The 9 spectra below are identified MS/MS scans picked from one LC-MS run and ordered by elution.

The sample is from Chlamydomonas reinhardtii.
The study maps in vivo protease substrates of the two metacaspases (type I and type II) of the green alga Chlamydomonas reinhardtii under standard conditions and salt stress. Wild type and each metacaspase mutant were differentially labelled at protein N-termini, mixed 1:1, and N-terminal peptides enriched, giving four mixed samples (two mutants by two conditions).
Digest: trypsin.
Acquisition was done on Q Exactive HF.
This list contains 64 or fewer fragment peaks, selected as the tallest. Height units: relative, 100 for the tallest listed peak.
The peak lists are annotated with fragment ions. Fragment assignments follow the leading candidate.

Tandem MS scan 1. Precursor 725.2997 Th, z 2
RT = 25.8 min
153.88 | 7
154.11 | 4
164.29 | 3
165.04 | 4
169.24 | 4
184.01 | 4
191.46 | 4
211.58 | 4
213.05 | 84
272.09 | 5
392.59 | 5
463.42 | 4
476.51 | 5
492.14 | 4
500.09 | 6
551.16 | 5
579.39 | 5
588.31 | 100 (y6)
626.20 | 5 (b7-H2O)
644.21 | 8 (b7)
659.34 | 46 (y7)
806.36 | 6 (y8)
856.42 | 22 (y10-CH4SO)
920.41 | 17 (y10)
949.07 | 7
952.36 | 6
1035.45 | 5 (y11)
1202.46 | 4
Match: [Gln->pyro-Glu]-QESSDGGM[Oxidation]APSGTAR
Match confidence: good, 90%
Modifications: cyclisation to pyroglutamate on the N-terminus and oxidation on M8; Share of listed intensity explained: 55%; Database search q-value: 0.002; Protein match: TOG domain-containing protein (CHLRE_03g149800v5, A0A2K3DVM6); Measured neutral mass: 1448.585 Da

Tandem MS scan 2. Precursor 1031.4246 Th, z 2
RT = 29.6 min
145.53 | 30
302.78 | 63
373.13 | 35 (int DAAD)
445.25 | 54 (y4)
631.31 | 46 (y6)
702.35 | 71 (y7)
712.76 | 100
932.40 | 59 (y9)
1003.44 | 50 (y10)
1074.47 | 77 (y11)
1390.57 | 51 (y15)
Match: AAGGEGGDGGSGDAADDAGEAQAR
Match confidence: good, 90%
Modifications: none; Share of listed intensity explained: 70%; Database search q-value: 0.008; Protein match: Uncharacterized protein (CHLRE_07g345350v5, A0A2K3DKV2); Measured neutral mass: 2060.835 Da

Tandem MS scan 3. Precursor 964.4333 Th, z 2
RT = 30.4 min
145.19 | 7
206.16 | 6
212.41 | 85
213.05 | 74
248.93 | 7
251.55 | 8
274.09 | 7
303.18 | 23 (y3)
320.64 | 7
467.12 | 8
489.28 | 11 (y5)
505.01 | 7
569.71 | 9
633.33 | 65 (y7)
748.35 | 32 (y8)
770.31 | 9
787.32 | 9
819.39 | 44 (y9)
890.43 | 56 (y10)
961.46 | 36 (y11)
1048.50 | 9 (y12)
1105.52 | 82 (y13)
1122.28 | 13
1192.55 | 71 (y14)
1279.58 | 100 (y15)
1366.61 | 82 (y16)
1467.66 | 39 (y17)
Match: TSGTNTSSSGSAAADGSSVAGR
Match confidence: firm, 99%
Modifications: none; Share of listed intensity explained: 72%; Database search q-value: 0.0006; Protein match: MATH domain-containing protein (CHLRE_12g494000v5, A0A2K3D1U9); Measured neutral mass: 1926.852 Da

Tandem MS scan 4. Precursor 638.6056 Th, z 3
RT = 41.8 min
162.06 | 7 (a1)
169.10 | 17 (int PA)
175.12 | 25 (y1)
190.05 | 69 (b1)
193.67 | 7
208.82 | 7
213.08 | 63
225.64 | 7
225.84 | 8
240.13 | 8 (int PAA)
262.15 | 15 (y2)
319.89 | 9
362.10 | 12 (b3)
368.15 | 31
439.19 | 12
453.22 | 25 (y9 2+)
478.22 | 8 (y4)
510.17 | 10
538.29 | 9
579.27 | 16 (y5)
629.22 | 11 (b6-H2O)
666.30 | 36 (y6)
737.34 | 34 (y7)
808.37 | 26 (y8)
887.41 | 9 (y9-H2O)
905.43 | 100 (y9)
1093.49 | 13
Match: [Acetyl]-M[Oxidation]DGPSTSSSTPAASTSESR
Match confidence: firm, 99%
Modifications: acetylation on the N-terminus and oxidation on M1; Share of listed intensity explained: 71%; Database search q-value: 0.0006; Protein match: Uncharacterized protein (CHLRE_01g040900v5, A0A2K3E7E4); Measured neutral mass: 1912.795 Da

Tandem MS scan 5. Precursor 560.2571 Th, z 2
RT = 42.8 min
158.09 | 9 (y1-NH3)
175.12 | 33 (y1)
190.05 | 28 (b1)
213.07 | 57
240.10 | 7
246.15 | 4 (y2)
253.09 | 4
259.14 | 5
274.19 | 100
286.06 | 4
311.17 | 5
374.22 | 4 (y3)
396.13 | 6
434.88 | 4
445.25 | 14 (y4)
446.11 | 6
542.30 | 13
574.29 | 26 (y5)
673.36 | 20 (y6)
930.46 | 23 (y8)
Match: [Acetyl]-M[Oxidation]EQVEAQAR
Match confidence: firm, 99%
Modifications: acetylation on the N-terminus and oxidation on M1; Share of listed intensity explained: 43%; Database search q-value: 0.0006; Protein match: Uncharacterized protein (CHLRE_12g537641v5, A0A2K3D5A5); Measured neutral mass: 1118.500 Da

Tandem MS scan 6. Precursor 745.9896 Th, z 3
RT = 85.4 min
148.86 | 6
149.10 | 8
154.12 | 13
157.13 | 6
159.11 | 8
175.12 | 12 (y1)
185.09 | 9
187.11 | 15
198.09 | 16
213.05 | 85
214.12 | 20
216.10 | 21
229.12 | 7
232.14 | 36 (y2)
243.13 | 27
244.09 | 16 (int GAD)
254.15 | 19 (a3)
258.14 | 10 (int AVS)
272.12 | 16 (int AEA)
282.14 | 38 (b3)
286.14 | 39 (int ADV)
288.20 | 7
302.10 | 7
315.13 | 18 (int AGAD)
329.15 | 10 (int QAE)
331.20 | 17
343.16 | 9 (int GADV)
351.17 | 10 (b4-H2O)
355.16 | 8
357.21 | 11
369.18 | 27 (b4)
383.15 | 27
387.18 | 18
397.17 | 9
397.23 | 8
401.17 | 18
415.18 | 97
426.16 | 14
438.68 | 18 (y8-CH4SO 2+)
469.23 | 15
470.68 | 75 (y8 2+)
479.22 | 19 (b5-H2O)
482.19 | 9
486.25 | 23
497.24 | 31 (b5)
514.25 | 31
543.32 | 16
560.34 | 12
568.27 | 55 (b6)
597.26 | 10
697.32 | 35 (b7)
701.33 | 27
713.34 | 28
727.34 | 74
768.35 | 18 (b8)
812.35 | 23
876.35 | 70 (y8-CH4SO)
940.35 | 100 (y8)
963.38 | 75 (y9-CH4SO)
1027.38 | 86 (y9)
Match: [Gln->pyro-Glu]-QAVSQAEAGADVVSPSDM[Oxidation]M[Oxidation]DGR
Match confidence: good, 90%
Modifications: cyclisation to pyroglutamate on the N-terminus, oxidation on M18 and oxidation on M19; Share of listed intensity explained: 53%; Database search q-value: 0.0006; Measured neutral mass: 2234.947 Da

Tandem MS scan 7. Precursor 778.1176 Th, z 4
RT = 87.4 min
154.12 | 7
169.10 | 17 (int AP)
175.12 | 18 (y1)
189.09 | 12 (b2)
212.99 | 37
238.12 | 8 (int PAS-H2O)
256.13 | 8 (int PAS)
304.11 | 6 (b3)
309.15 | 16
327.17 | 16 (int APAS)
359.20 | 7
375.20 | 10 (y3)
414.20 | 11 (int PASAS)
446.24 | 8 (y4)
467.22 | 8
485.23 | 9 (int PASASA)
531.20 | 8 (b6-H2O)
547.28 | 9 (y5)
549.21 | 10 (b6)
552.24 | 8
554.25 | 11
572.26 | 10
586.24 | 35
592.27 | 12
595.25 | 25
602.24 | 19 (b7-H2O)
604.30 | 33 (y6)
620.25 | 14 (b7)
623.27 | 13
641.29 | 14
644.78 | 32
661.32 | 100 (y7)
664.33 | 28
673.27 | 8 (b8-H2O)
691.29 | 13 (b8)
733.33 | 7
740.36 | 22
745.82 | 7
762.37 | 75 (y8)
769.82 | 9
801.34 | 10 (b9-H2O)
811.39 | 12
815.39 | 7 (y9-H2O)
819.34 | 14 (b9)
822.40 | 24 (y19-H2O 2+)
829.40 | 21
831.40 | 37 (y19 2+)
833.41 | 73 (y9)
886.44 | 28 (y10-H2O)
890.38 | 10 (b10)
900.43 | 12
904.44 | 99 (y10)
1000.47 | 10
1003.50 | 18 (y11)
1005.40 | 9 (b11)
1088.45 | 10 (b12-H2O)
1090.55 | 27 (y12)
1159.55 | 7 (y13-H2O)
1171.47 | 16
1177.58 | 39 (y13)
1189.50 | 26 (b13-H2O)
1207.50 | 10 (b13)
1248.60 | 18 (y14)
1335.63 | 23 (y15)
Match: TSDSSAAAQADTTVAAPASASASSVAATGGTAAER
Match confidence: firm, 99%
Modifications: none; Share of listed intensity explained: 71%; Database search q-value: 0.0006; Protein match: Uncharacterized protein (CHLRE_03g189550v5, A0A2K3DY90); Measured neutral mass: 3108.441 Da

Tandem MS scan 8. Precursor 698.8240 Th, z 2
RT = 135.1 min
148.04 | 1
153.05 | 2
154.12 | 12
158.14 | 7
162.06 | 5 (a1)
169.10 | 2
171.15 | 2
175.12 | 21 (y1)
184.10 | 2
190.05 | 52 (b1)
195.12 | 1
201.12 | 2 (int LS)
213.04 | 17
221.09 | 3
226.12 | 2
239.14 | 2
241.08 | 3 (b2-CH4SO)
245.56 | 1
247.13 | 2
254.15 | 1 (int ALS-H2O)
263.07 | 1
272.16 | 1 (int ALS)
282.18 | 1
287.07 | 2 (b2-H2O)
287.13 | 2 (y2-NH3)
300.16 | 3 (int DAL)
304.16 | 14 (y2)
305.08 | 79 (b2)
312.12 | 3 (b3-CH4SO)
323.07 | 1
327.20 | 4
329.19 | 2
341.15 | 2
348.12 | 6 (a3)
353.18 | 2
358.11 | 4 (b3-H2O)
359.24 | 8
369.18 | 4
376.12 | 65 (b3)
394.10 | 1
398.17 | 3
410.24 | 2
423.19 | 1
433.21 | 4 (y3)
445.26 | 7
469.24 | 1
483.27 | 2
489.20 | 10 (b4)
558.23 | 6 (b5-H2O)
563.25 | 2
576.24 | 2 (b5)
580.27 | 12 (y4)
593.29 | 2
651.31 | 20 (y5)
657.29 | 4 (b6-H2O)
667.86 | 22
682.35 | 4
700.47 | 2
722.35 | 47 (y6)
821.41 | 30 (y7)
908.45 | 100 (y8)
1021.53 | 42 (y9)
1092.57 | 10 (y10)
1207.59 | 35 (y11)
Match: [Acetyl]-M[Oxidation]DALSVAAFEER
Match confidence: firm, 99%
Modifications: acetylation on the N-terminus and oxidation on M1; Share of listed intensity explained: 82%; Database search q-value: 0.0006; Protein match: Uncharacterized protein (CHLRE_11g482600v5, A0A2K3D8U2); Measured neutral mass: 1395.633 Da

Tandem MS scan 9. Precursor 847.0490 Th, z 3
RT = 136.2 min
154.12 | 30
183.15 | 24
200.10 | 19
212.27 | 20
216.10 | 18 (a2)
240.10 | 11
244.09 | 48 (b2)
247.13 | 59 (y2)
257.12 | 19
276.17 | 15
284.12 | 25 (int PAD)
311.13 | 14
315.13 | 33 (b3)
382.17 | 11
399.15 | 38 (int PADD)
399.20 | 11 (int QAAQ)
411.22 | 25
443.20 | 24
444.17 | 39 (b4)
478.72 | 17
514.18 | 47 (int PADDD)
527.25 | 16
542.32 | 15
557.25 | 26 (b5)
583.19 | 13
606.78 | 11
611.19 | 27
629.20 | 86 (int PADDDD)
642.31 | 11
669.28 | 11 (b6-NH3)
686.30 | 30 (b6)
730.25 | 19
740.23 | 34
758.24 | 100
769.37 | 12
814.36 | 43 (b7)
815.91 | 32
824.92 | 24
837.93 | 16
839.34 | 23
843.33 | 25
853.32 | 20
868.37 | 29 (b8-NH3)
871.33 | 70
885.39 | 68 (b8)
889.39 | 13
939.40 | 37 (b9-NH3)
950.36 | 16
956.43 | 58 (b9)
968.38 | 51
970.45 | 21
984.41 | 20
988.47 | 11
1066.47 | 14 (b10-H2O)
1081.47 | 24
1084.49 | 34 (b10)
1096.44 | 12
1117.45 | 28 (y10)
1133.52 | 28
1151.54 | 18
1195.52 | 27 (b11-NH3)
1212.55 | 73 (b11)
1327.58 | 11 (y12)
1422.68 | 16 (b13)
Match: NEAELEQAAQQPLPADDDDELLD
Match confidence: firm, 99%
Modifications: none; Share of listed intensity explained: 50%; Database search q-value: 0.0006; Protein match: GTP-binding nuclear protein (CHLRE_03g191050v5, A8IRX5); Measured neutral mass: 2538.125 Da